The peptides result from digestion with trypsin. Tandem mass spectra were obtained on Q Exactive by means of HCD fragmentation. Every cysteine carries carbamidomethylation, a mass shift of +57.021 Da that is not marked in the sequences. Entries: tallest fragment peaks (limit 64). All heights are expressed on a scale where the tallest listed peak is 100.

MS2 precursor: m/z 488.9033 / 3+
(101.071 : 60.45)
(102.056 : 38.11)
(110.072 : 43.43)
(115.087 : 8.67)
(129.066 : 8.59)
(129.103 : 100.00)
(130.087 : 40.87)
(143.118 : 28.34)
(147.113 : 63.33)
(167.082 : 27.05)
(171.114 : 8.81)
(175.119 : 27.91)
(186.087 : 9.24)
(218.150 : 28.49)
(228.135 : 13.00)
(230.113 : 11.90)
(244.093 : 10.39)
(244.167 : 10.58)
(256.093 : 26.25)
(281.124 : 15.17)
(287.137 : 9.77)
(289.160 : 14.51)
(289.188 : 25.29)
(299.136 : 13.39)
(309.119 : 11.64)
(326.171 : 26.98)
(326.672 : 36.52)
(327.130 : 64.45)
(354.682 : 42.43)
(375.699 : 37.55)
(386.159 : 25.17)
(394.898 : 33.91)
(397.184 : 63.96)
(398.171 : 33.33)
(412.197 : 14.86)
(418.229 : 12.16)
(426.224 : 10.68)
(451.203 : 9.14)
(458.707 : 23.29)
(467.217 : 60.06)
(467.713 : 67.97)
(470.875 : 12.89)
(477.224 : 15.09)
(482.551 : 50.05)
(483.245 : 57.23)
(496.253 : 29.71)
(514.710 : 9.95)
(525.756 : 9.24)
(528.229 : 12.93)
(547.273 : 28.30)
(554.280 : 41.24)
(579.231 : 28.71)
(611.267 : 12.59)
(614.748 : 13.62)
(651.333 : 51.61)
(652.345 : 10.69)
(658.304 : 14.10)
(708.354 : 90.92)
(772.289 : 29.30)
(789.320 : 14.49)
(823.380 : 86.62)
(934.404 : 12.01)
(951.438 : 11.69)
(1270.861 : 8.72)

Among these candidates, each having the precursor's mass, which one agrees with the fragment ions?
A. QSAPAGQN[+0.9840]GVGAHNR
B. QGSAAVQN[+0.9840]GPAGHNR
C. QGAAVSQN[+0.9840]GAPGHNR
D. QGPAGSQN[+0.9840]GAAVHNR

B
Matched b and y ions per candidate: 6 for A, 14 for B, 12 for C and 4 for D.

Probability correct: 99%
Assigned peaks:
101.071,a1
110.072,H immonium
129.066,int(AG)
143.118,int(AV-28)
171.114,int(AV)
175.119,y1
186.087,b2
228.135,int(VQ)
230.113,int(SAA)
244.093,int(QN[+0.9840])
256.093,b3-17
287.137,int(GSAA)
289.160,y2
326.171,y6^2
327.130,b4-17
354.682,y7^2
397.184,b5-18
398.171,b5-17
412.197,y8^2
426.224,y3
467.713,y9-17^2
477.224,int(PAGHN)
483.245,y4
496.253,b6-18
525.756,y10^2
554.280,y5
651.333,y6
708.354,y7
823.380,y8
934.404,y9-17
951.438,y9